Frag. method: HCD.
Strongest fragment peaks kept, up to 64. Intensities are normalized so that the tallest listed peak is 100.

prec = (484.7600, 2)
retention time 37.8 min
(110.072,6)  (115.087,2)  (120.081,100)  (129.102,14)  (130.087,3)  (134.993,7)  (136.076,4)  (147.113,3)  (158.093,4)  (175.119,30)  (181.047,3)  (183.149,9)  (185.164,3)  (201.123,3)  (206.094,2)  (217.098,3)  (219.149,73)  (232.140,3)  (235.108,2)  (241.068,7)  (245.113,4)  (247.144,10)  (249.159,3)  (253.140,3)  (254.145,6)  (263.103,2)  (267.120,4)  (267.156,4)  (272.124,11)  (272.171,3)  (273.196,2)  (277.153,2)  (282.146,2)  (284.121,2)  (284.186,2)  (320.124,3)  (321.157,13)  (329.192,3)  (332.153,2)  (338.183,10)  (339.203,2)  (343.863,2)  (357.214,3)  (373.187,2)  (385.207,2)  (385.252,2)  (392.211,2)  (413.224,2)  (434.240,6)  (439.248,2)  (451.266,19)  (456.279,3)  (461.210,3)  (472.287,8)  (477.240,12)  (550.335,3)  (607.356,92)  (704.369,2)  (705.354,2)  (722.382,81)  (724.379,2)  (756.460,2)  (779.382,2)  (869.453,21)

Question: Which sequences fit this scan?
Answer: VFDGVIYR (good, 90%)

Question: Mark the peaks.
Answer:
175.12  y1
338.18  y2
451.27  y3
550.34  y4
607.36  y5
722.38  y6
869.45  y7
247.14  b2
158.09  y1-NH3
321.16  y2-NH3
434.24  y3-NH3
267.16  y4-NH3(2+)
704.37  y6-H2O
705.35  y6-NH3
219.15  a2
235.11  FD-CO internal
249.16  IY-CO internal
263.10  FD internal
272.12  DGV internal
277.15  IY internal
320.12  FDG internal
385.21  DGVI internal
120.08  imm F
136.08  imm Y

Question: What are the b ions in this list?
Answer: b2.

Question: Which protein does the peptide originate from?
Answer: CCN family member 3 (CCN3, P48745), residues 111 to 118.

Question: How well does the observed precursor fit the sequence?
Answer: m/z (calc) = 484.7636; error = -7.5 ppm.

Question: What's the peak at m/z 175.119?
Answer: m/z 175.119 is labelled y1, which refers to the last residue (R), charge 1+.